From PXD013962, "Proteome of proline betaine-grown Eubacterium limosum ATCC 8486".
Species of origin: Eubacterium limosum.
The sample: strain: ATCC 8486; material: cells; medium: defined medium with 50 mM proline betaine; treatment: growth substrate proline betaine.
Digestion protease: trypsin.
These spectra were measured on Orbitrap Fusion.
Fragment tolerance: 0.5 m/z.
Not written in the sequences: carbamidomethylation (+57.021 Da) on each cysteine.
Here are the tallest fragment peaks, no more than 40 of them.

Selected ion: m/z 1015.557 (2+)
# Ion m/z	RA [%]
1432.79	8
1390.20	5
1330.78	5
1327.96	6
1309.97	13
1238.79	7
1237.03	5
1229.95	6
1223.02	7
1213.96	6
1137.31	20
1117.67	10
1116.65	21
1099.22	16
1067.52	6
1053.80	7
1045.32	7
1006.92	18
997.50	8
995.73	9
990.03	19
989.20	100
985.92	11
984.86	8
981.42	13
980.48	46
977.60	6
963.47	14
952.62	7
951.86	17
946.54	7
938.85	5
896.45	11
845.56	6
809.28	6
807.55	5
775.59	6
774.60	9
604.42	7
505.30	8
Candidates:
1. VLTVDTATIVATAAVVDENK - very strong, 99%
PTMs: none
Monoisotopic mass: 2029.0943 Da
Neutral mass: 2029.099 Da
What each peak is:
- 505.30: y4
- 604.42: y5 +V
- 774.60: y7 +AV
- 845.56: y8 +A
- 946.54: y9 +T
- 1116.65: y11 +VA
- 1330.78: y13 +TI
- 1327.96: b14
- 896.45: b9-H2O
- 995.73: b10-H2O
- 1238.79: b13-H2O
- 1309.97: b14-H2O
- 1006.92: parent-H2O(2+)
- 1117.67: y11 13C